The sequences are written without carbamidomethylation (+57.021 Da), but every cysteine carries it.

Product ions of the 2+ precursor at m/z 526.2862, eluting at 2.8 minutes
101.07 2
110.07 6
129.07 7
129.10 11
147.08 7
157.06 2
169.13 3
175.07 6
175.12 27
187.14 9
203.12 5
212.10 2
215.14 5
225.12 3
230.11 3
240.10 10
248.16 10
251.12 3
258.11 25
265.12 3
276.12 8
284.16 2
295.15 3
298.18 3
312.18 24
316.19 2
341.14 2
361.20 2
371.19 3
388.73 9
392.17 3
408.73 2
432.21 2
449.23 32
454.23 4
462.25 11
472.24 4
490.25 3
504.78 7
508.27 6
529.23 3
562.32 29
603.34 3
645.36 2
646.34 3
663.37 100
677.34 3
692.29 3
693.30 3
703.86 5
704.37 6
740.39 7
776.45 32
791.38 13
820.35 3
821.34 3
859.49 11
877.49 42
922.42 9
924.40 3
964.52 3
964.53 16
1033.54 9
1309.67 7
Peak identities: immonium H = 110.07, a2 = 147.08, b2-H2O = 157.06, b2 = 175.07, y1 = 175.12, internal TL-CO = 187.14, internal TL = 215.14, b3-H2O = 258.11, b3 = 276.12, y2-NH3 = 295.15, internal TLT-H2O = 298.18, y2 = 312.18, internal TLT = 316.19, b4-H2O = 371.19, y6++ = 388.73, y3-NH3 = 432.21, y3 = 449.23, b5-H2O = 472.24, b5 = 490.25, y4 = 562.32, b6 = 603.34, y5-H2O = 645.36, y5-NH3 = 646.34, y5 = 663.37, b7 = 740.39, y6 = 776.45, y7-H2O = 859.49, y7 = 877.49, y8 = 964.53
Best match: SSTLTLHHR [0.99]
Modified residues: none
Molecular formula: C44H74N16O14
Calculated monoisotopic mass: 1050.5570 Da
Intensity explained: 71%
Bonds covered: 8 of 8
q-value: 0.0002

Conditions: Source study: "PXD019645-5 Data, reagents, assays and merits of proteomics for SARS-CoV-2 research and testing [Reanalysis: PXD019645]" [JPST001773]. enzyme=trypsin. These spectra were measured on Orbitrap Fusion Lumos.